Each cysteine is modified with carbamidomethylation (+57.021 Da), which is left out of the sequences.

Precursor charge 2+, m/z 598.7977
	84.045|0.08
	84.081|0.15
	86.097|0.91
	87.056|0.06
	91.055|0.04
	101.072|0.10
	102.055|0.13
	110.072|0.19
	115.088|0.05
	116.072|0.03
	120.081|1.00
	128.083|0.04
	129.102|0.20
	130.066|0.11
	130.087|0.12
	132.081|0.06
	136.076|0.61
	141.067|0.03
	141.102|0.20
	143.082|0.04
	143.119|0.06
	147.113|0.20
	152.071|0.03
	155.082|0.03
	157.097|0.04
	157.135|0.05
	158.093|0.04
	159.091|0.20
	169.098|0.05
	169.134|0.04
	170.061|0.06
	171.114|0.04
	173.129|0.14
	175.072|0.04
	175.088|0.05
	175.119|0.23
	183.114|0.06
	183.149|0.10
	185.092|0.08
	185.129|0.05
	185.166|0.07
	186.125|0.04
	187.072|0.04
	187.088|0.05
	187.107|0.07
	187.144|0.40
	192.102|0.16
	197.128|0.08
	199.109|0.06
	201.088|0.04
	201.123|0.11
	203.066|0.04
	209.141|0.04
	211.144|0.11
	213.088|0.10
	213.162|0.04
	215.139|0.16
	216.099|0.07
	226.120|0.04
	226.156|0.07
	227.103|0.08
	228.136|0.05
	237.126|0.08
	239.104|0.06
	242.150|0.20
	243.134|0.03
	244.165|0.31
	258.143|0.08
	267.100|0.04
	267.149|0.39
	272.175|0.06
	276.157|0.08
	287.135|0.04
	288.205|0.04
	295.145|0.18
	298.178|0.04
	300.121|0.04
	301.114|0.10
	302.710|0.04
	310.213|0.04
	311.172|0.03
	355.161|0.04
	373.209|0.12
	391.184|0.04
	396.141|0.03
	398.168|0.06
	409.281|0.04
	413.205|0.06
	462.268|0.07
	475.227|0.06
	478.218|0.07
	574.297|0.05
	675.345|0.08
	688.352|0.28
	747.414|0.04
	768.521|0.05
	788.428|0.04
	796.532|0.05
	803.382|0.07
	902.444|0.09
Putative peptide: FFVDPLSDEK
Assignment confidence: 99%
Mods: none
Elemental formula: C56H81N11O18
Monoisotopic mass: 1195.5761 Da
Matched intensity: 38%
Bond coverage: 7 of 9
Residues whose order the peaks leave open: P5-L6
Annotated peaks: imm E-H2O 84.045 | imm K-NH3 84.081 | imm L/I 86.097 | imm E 102.055 | imm F 120.081 | y1-H2O 129.102 | y1-NH3 130.087 | y1 147.113 | y2-H2O 258.143 | a2 267.149 | y2 276.157 | b2 295.145 | internal PLS 298.178 | y3 391.184 | internal DPLS 413.205 | y4 478.218 | y6 688.352 | y7 803.382 | y8 902.444

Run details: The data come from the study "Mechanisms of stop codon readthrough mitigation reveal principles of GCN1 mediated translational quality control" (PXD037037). The study's record names Caenorhabditis elegans and Homo sapiens. Enzyme used for proteolysis: trypsin. Instrument used: Q Exactive HF. Fragmentation used: HCD.